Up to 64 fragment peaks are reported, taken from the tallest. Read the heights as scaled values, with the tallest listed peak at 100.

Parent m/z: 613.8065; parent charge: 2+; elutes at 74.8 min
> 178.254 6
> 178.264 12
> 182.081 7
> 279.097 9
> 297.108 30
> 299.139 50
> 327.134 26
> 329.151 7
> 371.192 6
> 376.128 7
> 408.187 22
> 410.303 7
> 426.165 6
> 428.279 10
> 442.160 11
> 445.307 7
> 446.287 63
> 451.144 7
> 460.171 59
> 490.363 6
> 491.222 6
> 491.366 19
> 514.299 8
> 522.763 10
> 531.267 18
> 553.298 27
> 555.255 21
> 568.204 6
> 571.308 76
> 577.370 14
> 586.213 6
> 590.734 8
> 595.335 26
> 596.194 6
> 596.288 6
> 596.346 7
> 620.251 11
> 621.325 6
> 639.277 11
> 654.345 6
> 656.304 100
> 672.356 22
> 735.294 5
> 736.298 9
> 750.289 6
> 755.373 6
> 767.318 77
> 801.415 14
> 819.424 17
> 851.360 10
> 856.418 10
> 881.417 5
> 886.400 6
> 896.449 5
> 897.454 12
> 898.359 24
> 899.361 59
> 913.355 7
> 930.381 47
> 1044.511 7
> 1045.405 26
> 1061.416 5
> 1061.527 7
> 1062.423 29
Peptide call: QEITVTFNQF
ID confidence: 99%
Not ruled out: -
Modified residues: none
Molecular formula: C56H83N13O18
Error: +0.4 ppm
Share of listed intensity explained: 30%
Cleavages seen: 6 of 9
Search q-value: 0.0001
Species: Homo sapiens
Residues the ladder does not order: Q1-I3, N8-Q9
Fragment assignments:
mz,ion
371.192,b3
408.187,y3
491.222,internal-TFNQ
553.298,b5-H2O
555.255,y4
571.308,b5
639.277,y5-NH3
654.345,b6-H2O
656.304,y5
672.356,b6
755.373,y6
801.415,b7-H2O
819.424,b7
856.418,y7
1061.527,b9
Probably co-isolated: NNM(ox)PFFYDY (2+, m/z 613.74): y1 182.081, y2 297.108, b3 376.128, y3 460.171, b5 620.251, b6 767.318, y6 851.360, b7 930.381, b8 1045.405

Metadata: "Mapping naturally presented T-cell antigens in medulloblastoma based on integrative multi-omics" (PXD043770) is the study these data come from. The sample under study is from Homo sapiens. Recorded for this sample: material: brain tumor tissue; clinical group: medulloblastoma; extract: HLA class I immunoprecipitation (W6/32). The peptides were measured without protease digestion. Spectra were acquired by CID fragmentation; the instrument was Orbitrap Fusion Lumos.